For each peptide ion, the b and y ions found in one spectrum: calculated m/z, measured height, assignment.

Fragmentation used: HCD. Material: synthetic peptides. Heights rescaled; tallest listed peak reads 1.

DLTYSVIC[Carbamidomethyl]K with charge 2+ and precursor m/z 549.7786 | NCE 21
147.113; 0.06 "y1",
229.118; 0.47 "b2",
307.143; 0.10 "y2",
330.166; 0.31 "b3",
385.199; 0.02 "y6++",
420.228; 0.11 "y3",
435.723; 0.25 "y7++",
492.265; 0.02 "y8++",
493.229; 0.02 "b4",
519.296; 0.10 "y4",
580.261; 0.03 "b5",
606.328; 0.47 "y5",
679.330; 0.02 "b6",
769.391; 0.60 "y6",
792.414; 0.01 "b7",
870.439; 1.00 "y7",
952.444; 0.02 "b8"

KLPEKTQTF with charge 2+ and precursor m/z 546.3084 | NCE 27
166.086; 0.03 "y1",
242.186; 0.44 "b2",
267.134; 0.06 "y2",
425.719; 0.53 "y7++",
463.769; 0.05 "b8++",
468.282; 0.03 "b4",
482.261; 0.06 "y8++",
624.335; 0.04 "y5",
753.378; 0.03 "y6",
825.483; 0.03 "b7",
850.430; 1.00 "y7",
963.515; 0.12 "y8"

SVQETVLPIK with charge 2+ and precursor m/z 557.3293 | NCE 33
147.113; 0.30 "y1",
187.108; 0.26 "b2",
260.197; 0.07 "y2",
315.166; 0.11 "b3",
335.729; 0.02 "y6++",
357.250; 1.00 "y3",
444.209; 0.02 "b4",
464.279; 0.02 "y8++",
470.334; 0.38 "y4",
545.257; 0.02 "b5",
569.402; 0.12 "y5",
670.450; 0.30 "y6",
799.492; 0.38 "y7",
927.551; 0.38 "y8"

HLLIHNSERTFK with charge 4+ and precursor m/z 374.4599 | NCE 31
147.113; 0.26 "y1",
251.150; 1.00 "b2",
276.169; 0.04 "y4++",
294.181; 0.06 "y2",
307.692; 0.26 "b5++",
340.174; 0.24 "y8+++",
340.690; 0.02 "y5++",
364.234; 0.92 "b3",
364.714; 0.13 "b6++",
367.537; 0.14 "b9+++",
377.868; 0.04 "y9+++",
384.206; 0.24 "y6++",
395.229; 0.05 "y3",
401.219; 0.11 "b10+++",
408.230; 0.05 "b7++",
415.563; 0.02 "y10+++",
441.227; 0.36 "y7++",
450.242; 0.09 "b11+++",
453.258; 0.03 "y11+++",
472.751; 0.03 "b8++",
477.318; 0.62 "b4",
509.757; 0.50 "y8++",
550.802; 0.02 "b9++",
551.330; 0.06 "y4",
566.299; 0.14 "y9++",
601.325; 0.02 "b10++",
614.377; 0.04 "b5",
622.841; 0.06 "y10++",
680.373; 0.09 "y5",
767.405; 0.23 "y6",
881.448; 0.26 "y7"

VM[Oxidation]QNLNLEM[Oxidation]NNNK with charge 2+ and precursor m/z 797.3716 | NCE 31
147.113; 0.18 "y1",
247.111; 1.00 "b2",
261.156; 0.22 "y2",
375.170; 0.18 "b3",
489.242; 0.41 "y4",
553.269; 0.07 "y9++",
602.297; 0.25 "b5",
636.277; 0.50 "y5",
716.340; 0.10 "b6",
765.320; 0.58 "y6",
878.404; 0.41 "y7",
992.447; 0.79 "y8",
1105.531; 0.38 "y9",
1219.574; 0.27 "y10",
1347.632; 0.41 "y11"

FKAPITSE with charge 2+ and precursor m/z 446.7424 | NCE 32
148.060; 0.95 "y1",
235.092; 1.00 "y2",
276.171; 0.21 "b2",
279.176; 0.02 "b5++",
329.700; 0.02 "b6++",
336.140; 0.12 "y3",
347.208; 0.16 "b3",
444.261; 0.04 "b4",
546.277; 0.10 "y5",
557.345; 0.12 "b5",
617.314; 0.07 "y6",
658.392; 0.09 "b6",
745.409; 0.11 "y7"

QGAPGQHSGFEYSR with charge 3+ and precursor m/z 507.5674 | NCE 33
175.119; 0.12 "y1",
186.087; 0.18 "b2",
213.111; 0.01 "y3++",
257.124; 0.16 "b3",
262.151; 0.12 "y2",
351.166; 0.02 "y5++",
354.177; 0.02 "b4",
411.199; 0.02 "b5",
423.193; 0.02 "y7++",
425.214; 0.35 "y3",
491.723; 0.43 "y8++",
554.257; 0.31 "y4",
555.752; 0.03 "y9++",
584.263; 0.41 "y10++",
632.789; 1.00 "y11++",
668.307; 0.10 "y12++",
696.818; 0.05 "y13++",
701.325; 0.13 "y5",
758.347; 0.45 "y6",
845.379; 0.61 "y7",
982.438; 0.16 "y8",
1167.518; 0.03 "y10"

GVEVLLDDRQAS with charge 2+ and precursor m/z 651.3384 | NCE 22
106.050; 0.03 "y1",
157.097; 0.27 "b2",
177.087; 0.10 "y2",
286.140; 0.62 "b3",
305.146; 0.04 "y3",
385.208; 0.71 "b4",
459.238; 0.04 "y8++",
461.247; 0.06 "y4",
498.292; 0.59 "b5",
508.772; 0.06 "y9++",
563.299; 0.23 "b10++",
573.293; 0.17 "y10++",
576.274; 0.22 "y5",
598.817; 0.54 "b11++",
611.376; 0.32 "b6",
691.301; 0.79 "y6",
726.403; 0.05 "b7",
804.385; 1.00 "y7",
841.430; 0.02 "b8",
917.469; 0.75 "y8",
997.531; 0.09 "b9",
1016.537; 0.22 "y9",
1125.590; 0.11 "b10",
1145.580; 0.09 "y10",
1196.627; 0.02 "b11"

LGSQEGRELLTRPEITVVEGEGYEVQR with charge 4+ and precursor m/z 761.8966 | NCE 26
175.119; 0.08 "y1",
303.178; 0.11 "y2",
347.680; 0.03 "y5++",
376.190; 0.03 "y6++",
402.246; 0.18 "y3",
440.712; 0.01 "y7++",
469.222; 0.04 "y8++",
531.289; 0.29 "y4",
533.744; 0.02 "y9++",
560.641; 0.01 "b15+++",
583.278; 0.03 "y10++",
594.323; 0.06 "b16+++",
627.346; 0.01 "b17+++",
660.369; 0.02 "b18+++",
670.868; 0.02 "b12++",
694.352; 0.21 "y5",
703.383; 0.02 "b19+++",
751.373; 0.62 "y6",
783.915; 0.05 "b14++",
784.412; 0.03 "b22+++",
840.457; 0.10 "b15++",
880.416; 0.16 "y7",
890.981; 0.33 "b16++",
937.437; 0.45 "y8",
940.515; 1.00 "b17++",
977.832; 0.06 "y26+++",
990.050; 0.59 "b18++",
1038.042; 0.01 "y18++",
1054.571; 0.30 "b19++",
1066.480; 0.18 "y9",
1083.082; 0.19 "b20++",
1083.579; 0.22 "b10",
1147.603; 0.07 "b21++",
1165.548; 0.05 "y10",
1176.114; 0.13 "b22++",
1322.167; 0.02 "b24++"

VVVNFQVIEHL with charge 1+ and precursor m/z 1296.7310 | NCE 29
199.144; 0.08 "b2",
269.161; 0.55 "y2",
298.213; 0.09 "b3",
398.203; 0.28 "y3",
412.255; 0.15 "b4",
511.287; 0.63 "y4",
559.324; 0.45 "b5",
610.356; 0.47 "y5",
687.382; 1.00 "b6",
738.414; 0.21 "y6",
786.451; 0.87 "b7",
885.483; 0.20 "y7",
899.535; 0.36 "b8",
999.526; 0.22 "y8",
1028.578; 0.26 "b9",
1098.594; 0.20 "y9",
1165.636; 0.71 "b10"

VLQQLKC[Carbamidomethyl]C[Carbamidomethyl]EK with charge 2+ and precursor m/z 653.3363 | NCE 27
147.113; 0.26 "y1",
213.160; 0.33 "b2",
276.155; 0.06 "y2",
341.218; 0.35 "b3",
436.186; 0.10 "y3",
469.277; 0.20 "b4",
483.231; 0.07 "y7++",
547.260; 1.00 "y8++",
582.361; 0.17 "b5",
596.217; 0.51 "y4",
603.802; 0.90 "y9++",
724.312; 0.58 "y5",
837.396; 0.49 "y6",
965.454; 0.61 "y7",
1093.513; 0.56 "y8",
1159.560; 0.18 "b9"

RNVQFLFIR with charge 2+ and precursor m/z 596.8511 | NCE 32
175.119; 1.00 "y1",
271.151; 0.03 "b2",
288.203; 0.05 "y2",
323.177; 0.07 "b5++",
370.220; 0.02 "b3",
379.719; 0.10 "b6++",
435.271; 0.06 "y3",
453.253; 0.06 "b7++",
498.278; 0.13 "b4",
548.355; 0.05 "y4",
645.347; 0.26 "b5",
695.424; 0.10 "y5",
758.431; 0.46 "b6",
823.482; 0.14 "y6",
905.499; 0.53 "b7",
922.551; 0.20 "y7",
1018.583; 0.39 "b8",
1036.594; 0.50 "y8"